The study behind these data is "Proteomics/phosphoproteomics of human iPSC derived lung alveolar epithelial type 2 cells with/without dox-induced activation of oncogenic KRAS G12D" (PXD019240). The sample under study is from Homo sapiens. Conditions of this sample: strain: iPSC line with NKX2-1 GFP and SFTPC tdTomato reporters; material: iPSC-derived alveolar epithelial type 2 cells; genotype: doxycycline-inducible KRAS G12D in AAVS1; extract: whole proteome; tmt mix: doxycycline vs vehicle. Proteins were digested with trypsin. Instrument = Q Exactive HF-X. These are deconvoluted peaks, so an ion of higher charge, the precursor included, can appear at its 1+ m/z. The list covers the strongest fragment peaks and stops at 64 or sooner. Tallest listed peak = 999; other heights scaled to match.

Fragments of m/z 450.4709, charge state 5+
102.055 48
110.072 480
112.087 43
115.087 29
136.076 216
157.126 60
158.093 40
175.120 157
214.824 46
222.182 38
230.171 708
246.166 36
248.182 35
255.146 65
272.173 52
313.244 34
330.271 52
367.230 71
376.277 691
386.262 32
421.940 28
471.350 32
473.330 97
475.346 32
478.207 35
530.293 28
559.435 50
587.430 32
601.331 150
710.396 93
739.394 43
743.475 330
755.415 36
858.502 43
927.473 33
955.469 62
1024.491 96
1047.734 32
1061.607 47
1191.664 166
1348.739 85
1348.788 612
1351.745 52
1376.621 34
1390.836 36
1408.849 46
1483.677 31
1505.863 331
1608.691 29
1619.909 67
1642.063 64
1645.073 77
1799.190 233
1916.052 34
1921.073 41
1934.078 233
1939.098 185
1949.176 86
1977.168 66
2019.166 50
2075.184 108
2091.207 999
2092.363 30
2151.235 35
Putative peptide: [+229.1629]-K[+229.1629]MK[+229.1629]EGEN[+0.9840]NK[+229.1629]PR
How sure: 0.99
Mass error: +0.0 ppm
Intensity explained: 27%
Bond coverage: 6 of 10
Source protein: Chromobox protein homolog 5 (CBX5, P45973)
Fragment assignments:
230.171	whole tag
1505.863	b7
743.475	y4
175.120	y1
1949.176	a9
1619.909	b8
1977.168	b9
255.146	y2-NH3
272.173	y2
559.435	a1
102.055	imm(E)
858.502	y5
112.087	imm(R-NH3)
158.093	y1-NH3
1390.836	b6
587.430	b1
1047.734	a3